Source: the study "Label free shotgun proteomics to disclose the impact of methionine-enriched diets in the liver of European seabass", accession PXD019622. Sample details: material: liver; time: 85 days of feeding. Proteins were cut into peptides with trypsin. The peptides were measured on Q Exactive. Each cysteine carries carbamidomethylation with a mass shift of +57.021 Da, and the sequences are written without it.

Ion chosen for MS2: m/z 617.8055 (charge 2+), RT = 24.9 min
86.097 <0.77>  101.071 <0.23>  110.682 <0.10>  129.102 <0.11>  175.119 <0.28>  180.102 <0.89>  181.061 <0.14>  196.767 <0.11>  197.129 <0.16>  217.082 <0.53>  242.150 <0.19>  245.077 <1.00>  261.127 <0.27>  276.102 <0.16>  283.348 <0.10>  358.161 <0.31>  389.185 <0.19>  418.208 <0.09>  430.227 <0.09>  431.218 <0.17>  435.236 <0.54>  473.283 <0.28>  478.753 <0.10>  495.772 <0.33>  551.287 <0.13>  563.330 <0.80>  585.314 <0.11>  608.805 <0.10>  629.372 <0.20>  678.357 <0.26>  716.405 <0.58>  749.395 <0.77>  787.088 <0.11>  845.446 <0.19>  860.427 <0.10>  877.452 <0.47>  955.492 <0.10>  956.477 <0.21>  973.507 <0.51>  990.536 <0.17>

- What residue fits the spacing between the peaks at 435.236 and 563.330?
  Spacing 128.094 -> lysine (K), residue mass 128.095.

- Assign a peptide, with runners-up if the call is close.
  DELQADKPYR
Assignment confidence: confident
Other possibilities: nothing close

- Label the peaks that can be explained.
  y1 at 175.119, y3 at 435.236, y4 at 563.330, y5 at 678.357, y6 at 749.395, y7 at 877.452, y8 at 990.536, y8 2+ at 495.772, b2 at 245.077, b3 at 358.161, y3-NH3 at 418.208, y7-NH3 at 860.427, y7-H2O 2+ at 430.227, y8-NH3 at 973.507, y9-H2O 2+ at 551.287, a2 at 217.082, p-H2O 2+ at 608.805, internal-LQ at 242.150, imm. L/I at 86.097, imm. Q at 101.071

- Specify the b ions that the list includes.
  b2 and b3.

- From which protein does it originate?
  4-aminobutyrate aminotransferase, mitochondrial (abat, A0A8C4DWV3), residues 375 to 384.

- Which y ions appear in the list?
  y1, y3, y4, y5, y6, y7 and y8.

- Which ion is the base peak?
  The signal at m/z 245.077 corresponds to b2, namely the first 2 residues (DE), charge 1+.